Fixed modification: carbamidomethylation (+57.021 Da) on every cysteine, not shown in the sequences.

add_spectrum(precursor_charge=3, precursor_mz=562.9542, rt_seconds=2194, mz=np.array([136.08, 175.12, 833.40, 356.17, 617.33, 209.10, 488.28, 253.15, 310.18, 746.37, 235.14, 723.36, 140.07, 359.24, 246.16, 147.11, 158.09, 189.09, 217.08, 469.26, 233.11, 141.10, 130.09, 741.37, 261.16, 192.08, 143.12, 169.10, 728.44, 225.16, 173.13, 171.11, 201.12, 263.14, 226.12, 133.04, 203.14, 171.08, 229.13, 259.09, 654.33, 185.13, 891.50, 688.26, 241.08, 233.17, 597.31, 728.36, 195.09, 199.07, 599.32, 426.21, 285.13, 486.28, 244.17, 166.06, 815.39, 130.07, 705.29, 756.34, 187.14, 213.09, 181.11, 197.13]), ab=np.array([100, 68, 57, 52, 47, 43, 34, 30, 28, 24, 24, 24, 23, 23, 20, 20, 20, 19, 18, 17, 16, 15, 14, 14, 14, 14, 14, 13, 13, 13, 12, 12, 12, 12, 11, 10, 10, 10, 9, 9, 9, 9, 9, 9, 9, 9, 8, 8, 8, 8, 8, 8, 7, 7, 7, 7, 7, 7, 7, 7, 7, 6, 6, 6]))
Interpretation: AHFLQGSLSEEELAR (very high)
PTMs: none; Formula: C73H115N21O25; Theoretical neutral mass: 1685.8373 Da; Share of listed intensity explained: 56%; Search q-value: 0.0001; Source protein: Stabilin-1 (STAB1, A0A9L0RZV9); Position in protein: 1055-1069; Protein's organism: Equus caballus; Observed mass: 1685.841 Da; Order not fixed by the main ion series: A1-H2
Assigned peaks:
- 175.12: y1
- 833.40: y7
- 356.17: b3
- 617.33: y5
- 209.10: b2
- 488.28: y4
- 746.37: y6
- 723.36: b7-H2O
- 359.24: y3
- 246.16: y2
- 158.09: y1-NH3
- 189.09: SE-CO internal
- 217.08: SE internal
- 469.26: b4
- 741.37: b7
- 261.16: FL internal
- 173.13: SL-CO internal
- 201.12: SL internal
- 229.13: y2-NH3
- 259.09: EE internal
- 654.33: b6
- 185.13: LA internal
- 241.08: EE-H2O internal
- 233.17: FL-CO internal
- 597.31: b5
- 728.36: y6-H2O
- 199.07: SE-H2O internal
- 599.32: y5-H2O
- 285.13: HF internal
- 815.39: y7-H2O
- 181.11: a2

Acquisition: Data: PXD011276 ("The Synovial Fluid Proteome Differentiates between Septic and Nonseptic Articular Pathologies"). The specimen is from Equus caballus. Sample conditions: material: synovial fluid; health: healthy; collection: post mortem, abattoir; extract: ProteoMiner low-abundance protein enrichment, on-bead tryptic digest. The protease here was trypsin. Instrument: Q Exactive.